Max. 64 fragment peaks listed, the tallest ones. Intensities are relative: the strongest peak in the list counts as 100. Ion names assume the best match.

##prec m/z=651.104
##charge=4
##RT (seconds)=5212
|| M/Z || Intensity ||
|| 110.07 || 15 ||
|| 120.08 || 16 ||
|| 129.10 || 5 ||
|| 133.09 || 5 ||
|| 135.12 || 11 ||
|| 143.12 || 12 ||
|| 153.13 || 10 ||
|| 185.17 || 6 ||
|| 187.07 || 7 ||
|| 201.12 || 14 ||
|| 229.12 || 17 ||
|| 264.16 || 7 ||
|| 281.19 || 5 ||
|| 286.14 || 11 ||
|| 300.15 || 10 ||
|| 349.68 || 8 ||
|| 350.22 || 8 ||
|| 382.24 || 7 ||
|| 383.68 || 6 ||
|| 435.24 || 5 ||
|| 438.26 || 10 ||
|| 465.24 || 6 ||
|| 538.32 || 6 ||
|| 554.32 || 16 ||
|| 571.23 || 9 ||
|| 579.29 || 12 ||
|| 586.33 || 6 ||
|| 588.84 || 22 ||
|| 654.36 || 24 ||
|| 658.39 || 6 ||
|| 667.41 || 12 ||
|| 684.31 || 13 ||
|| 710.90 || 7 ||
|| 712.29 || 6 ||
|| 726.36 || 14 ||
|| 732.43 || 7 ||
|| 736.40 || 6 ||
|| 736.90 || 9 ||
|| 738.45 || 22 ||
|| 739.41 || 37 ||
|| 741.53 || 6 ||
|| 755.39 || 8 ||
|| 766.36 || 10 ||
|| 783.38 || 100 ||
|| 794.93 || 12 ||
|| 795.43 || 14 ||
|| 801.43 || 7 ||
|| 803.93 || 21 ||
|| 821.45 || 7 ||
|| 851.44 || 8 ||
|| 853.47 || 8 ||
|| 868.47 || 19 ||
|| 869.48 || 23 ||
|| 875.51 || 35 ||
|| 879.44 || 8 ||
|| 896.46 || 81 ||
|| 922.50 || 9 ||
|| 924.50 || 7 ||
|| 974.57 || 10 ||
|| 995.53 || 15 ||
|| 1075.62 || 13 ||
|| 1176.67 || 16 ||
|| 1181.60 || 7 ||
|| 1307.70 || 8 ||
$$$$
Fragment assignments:
110.07  imm. H
120.08  imm. F
135.12  y1-H2O
153.13  y1
185.17  a2
187.07  int. EG
201.12  int. TV
229.12  int. VE
264.16  y2-NH3
281.19  y2
286.14  int. VEG
300.15  int. EGL
382.24  y3
383.68  b7-NH3(2+)
438.26  y8(2+)
465.24  b4
538.32  y10(2+)
554.32  y5
579.29  b5
588.84  y11(2+)
654.36  y12(2+)
667.41  y6
710.90  y13(2+)
726.36  b6
738.45  y7
739.41  y14(2+)
755.39  a7
766.36  b7-NH3
783.38  b7
794.93  y15-H2O(2+)
795.43  y15-H2O(2+) 13C
803.93  y15(2+)
853.47  y16(2+)
868.47  a8
875.51  y8
879.44  b8-NH3
896.46  b8
974.57  y9
995.53  b9
1075.62  y10
1176.67  y11
1181.60  b11
1307.70  y12
First choice: VIHDNFGIVEGLMTTVHAITATQK(+6.02)
How sure: strong
Alternative assignments: nothing close
Mods: a heavy SILAC label on K24
Elemental formula: C109[13C]6H187N31O35S
Intensity explained: 81%
Bonds covered: 19 of 23
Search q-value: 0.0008

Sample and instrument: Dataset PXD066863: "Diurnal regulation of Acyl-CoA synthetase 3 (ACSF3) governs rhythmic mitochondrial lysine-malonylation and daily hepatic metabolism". Taxonomy: Mus musculus. Recorded for this sample: material: liver; genotype: Acsf3 knockdown (sh-Acsf3); time: 21 hour; extract: anti-malonyl-lysine antibody enrichment; spike-in: heavy SILAC liver reference mix. The digest was prepared with trypsin. The mass spectrometer used was Orbitrap Exploris 480, with HCD as the fragmentation method.